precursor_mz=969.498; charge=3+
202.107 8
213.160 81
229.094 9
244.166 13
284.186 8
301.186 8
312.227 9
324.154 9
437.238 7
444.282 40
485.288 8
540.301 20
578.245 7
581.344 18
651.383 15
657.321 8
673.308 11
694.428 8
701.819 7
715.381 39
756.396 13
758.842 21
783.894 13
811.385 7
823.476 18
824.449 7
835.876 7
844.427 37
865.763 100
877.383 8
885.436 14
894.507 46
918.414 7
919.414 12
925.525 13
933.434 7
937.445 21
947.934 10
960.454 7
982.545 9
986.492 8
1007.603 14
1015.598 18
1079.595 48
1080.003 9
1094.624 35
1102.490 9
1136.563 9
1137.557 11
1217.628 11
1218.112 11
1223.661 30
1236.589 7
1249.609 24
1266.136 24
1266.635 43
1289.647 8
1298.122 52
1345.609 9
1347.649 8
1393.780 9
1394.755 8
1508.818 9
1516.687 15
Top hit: IVVPPELGYVEGC[Carbamidomethyl]KDGNPGPIPM[Oxidation]GLGPK, fairly confident, 90%
Modifications: carbamidomethylation on C13 and oxidation on M23; Molecular formula: C130H208N32O39S2; Calculated monoisotopic mass: 2905.4718 Da; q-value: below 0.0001; Measured neutral mass: 2905.472 Da
Assignments: 213.160 [b2], 244.166 [y2], 301.186 [y3], 312.227 [b3], 324.154 [int PPE], 437.238 [int PPEL], 540.301 [y11²⁺], 651.383 [y7-CH4SO], 657.321 [int PPELGY], 715.381 [y7], 865.763 [y25³⁺], 925.525 [y9], 982.545 [y10], 1015.598 [y11-CH4SO], 1079.595 [y11], 1080.003 [y21²⁺], 1136.563 [y22²⁺], 1249.609 [y24²⁺], 1266.136 [y25-CH4SO²⁺], 1266.635 [y25-CH4SO²⁺ iso1], 1298.122 [y25²⁺], 1347.649 [y26²⁺]

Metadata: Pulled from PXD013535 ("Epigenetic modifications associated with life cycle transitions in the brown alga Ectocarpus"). Taxonomy: Ectocarpus siliculosus. Sample details: strain: Ec32; material: histones from isolated nuclei; extract: acid-extracted histones, SDS-PAGE gel band, protease digest. The digest was prepared with trypsin. Precursors were fragmented using HCD; instrument: Q Exactive HF-X.